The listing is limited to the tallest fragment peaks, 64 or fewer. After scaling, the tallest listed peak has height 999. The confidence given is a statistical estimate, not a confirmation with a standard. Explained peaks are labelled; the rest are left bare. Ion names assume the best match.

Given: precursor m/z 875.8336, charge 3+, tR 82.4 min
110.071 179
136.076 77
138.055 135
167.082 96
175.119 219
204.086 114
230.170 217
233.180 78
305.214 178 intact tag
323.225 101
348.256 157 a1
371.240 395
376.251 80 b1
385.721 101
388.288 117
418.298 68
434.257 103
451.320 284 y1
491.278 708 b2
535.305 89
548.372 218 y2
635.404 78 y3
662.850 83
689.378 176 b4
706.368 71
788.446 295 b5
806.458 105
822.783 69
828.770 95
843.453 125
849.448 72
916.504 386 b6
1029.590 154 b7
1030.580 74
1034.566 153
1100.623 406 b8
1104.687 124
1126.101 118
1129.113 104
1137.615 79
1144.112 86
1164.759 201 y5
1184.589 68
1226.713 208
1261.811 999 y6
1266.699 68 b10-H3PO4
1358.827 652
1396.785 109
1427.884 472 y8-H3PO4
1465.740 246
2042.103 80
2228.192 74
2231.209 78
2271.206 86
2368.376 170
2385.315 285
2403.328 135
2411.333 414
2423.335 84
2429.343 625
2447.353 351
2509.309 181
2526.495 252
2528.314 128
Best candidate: (+304.21)-ADPTVQLAPS(+79.97)PPK(+304.21)SPK(+304.21) (almost certain, 99%)
Chemical formula: C97[13C]21H197N22[15N]6O35P; Monoisotopic mass: 2624.4760 Da; Share of listed intensity explained: 39%; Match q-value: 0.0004; From protein: Protein piccolo (Pclo, Q9JKS6); Protein positions: 3552-3567; Measured neutral mass: 2624.479 Da

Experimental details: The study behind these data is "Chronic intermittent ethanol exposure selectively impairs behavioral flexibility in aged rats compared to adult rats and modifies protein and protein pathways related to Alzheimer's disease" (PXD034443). The sample was taken from Rattus norvegicus. Conditions of this sample: material: hippocampus; time: aged (70 weeks old at start); extract: phosphopeptide enrichment; tmt mix: ethanol gavage and water gavage rats; fraction: 4. Digestion protease: trypsin. For these measurements the instrument was Q Exactive HF.